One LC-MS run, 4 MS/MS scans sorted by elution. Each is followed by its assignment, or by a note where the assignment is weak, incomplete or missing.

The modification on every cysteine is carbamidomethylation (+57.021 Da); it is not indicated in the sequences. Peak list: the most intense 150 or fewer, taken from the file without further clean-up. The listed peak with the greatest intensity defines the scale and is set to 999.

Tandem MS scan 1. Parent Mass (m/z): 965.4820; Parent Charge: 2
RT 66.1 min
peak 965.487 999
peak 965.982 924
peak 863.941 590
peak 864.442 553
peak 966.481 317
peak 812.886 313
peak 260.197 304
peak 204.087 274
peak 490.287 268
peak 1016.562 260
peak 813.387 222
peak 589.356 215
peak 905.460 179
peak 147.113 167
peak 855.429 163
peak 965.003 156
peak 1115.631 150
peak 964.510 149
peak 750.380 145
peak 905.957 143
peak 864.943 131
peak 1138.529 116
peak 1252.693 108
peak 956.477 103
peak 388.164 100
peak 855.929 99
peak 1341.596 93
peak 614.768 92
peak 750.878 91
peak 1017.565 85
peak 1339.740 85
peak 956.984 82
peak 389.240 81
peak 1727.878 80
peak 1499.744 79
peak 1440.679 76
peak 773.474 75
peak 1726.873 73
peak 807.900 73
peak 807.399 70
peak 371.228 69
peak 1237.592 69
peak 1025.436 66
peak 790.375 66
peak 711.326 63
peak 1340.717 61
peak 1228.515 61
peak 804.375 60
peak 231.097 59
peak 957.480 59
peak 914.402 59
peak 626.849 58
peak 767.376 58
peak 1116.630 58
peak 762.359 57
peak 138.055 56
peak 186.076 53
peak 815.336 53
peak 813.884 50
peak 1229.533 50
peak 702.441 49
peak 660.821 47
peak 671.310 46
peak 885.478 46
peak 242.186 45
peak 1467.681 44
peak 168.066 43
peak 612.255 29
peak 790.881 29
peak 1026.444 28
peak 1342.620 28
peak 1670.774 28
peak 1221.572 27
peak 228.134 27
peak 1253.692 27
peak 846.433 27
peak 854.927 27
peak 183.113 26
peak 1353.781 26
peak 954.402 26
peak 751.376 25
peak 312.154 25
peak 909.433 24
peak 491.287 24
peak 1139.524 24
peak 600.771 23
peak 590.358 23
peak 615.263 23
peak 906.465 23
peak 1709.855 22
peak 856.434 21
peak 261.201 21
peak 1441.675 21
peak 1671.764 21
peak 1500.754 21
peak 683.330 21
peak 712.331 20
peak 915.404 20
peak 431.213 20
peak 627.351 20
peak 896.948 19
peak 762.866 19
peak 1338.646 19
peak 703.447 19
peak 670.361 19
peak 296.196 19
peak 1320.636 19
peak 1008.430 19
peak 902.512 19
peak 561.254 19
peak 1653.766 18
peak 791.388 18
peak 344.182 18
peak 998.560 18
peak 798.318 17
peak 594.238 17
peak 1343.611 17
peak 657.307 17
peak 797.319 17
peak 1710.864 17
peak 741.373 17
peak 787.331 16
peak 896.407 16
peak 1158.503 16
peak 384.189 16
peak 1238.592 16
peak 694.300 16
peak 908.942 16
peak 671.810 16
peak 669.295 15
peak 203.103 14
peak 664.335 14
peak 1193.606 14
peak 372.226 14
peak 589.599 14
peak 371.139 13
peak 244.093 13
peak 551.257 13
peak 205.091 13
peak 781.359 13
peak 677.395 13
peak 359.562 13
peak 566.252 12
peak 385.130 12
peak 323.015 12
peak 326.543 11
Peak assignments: none made
Hits: no peptide assigned

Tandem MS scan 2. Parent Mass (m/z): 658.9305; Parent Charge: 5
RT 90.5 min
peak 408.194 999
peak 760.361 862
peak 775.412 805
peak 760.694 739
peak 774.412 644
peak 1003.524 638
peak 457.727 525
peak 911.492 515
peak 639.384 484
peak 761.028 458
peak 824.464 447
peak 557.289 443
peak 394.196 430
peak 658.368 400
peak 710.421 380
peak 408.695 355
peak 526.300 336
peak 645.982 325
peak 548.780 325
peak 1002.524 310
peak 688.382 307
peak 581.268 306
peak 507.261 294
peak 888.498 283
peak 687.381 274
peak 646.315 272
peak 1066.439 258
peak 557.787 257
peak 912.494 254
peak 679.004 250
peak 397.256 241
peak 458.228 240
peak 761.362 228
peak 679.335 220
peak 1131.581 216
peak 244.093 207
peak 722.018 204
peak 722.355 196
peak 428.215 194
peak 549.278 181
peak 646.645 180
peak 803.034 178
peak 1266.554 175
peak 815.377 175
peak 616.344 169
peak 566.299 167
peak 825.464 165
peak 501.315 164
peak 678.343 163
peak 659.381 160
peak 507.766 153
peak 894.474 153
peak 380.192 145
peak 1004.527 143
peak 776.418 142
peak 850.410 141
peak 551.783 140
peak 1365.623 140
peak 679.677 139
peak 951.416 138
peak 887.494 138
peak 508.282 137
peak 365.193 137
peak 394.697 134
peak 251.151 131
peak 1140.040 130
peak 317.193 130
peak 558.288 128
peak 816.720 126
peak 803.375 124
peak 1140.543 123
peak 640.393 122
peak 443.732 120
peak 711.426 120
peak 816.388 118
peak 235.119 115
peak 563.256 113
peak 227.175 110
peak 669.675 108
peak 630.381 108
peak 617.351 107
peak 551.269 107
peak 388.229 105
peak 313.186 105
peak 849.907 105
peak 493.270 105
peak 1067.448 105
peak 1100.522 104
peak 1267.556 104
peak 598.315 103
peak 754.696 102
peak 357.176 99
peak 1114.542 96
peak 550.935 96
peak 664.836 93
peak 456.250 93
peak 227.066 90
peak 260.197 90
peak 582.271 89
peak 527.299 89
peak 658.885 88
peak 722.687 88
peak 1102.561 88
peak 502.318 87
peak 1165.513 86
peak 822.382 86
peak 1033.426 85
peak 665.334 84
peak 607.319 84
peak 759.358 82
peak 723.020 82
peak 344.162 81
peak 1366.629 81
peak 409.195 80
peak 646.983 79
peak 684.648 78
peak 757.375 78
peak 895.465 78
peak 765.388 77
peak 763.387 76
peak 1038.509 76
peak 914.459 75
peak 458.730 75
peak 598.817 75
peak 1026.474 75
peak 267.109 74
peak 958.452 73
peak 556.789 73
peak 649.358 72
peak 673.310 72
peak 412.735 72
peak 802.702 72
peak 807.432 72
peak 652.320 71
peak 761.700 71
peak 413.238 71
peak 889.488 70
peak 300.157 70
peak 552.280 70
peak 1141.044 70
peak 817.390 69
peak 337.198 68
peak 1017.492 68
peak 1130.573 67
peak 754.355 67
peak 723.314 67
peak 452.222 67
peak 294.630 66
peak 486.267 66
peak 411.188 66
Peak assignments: none made
Hits: unidentified
Several fragments fit a peptide of similar m/z: ALQDLSADLAAAR, 2+, precursor 657.85. Ions: 313.186 b3; 317.193 y3; 388.229 y4; 428.215 b4; 501.315 y5; 616.344 y6; 687.381 y7; 774.412 y8; 887.494 y9; 1002.524 y10; 1130.573 y11

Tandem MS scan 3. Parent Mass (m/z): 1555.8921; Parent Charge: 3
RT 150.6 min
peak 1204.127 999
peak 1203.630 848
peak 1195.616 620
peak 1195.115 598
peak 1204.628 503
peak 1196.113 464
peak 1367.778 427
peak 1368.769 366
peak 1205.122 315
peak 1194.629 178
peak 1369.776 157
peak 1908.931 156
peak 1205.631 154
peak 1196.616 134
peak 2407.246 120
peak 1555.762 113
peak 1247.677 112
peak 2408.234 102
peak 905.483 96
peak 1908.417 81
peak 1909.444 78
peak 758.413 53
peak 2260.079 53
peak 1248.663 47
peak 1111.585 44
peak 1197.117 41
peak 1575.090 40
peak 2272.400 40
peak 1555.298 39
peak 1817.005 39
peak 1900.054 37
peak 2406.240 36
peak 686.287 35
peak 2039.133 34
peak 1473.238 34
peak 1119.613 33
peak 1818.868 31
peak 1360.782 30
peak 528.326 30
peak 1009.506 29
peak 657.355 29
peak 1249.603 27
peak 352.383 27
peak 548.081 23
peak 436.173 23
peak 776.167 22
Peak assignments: none made
Hits: no confident match

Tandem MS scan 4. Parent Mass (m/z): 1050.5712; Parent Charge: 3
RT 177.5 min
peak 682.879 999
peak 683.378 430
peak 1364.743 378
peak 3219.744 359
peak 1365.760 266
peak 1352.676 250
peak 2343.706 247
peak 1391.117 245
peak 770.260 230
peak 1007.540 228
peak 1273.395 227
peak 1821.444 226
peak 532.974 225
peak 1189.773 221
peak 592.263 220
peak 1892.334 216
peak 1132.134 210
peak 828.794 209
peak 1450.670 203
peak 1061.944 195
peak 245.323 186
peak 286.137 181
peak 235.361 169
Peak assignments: none made
Hits: no reliable match

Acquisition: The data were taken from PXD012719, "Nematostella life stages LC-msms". In terms of species, the sample is from Nematostella vectensis. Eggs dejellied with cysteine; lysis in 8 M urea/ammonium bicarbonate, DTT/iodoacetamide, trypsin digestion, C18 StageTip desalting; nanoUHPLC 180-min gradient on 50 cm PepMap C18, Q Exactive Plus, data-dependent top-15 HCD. The digestion used trypsin. Fragment ions were generated by HCD.